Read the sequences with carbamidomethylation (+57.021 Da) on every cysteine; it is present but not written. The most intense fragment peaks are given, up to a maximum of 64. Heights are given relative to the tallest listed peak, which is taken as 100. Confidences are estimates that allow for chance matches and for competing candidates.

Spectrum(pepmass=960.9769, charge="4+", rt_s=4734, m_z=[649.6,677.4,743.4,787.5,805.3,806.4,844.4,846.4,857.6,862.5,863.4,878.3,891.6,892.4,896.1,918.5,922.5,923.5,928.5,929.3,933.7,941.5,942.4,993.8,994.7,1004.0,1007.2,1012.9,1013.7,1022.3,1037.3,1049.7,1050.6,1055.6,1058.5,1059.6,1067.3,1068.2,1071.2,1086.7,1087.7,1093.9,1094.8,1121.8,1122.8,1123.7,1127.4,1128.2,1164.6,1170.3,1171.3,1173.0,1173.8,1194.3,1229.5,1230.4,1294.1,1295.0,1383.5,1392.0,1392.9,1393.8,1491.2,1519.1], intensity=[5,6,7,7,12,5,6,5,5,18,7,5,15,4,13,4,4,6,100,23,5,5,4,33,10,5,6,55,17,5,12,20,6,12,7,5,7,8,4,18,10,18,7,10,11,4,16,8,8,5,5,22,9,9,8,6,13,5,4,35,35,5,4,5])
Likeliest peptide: no peptide assigned

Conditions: Digestion was done with trypsin. Tandem mass spectra were obtained on LTQ Orbitrap Elite by means of CID fragmentation. The fragment scans are low resolution (about ±0.5 m/z).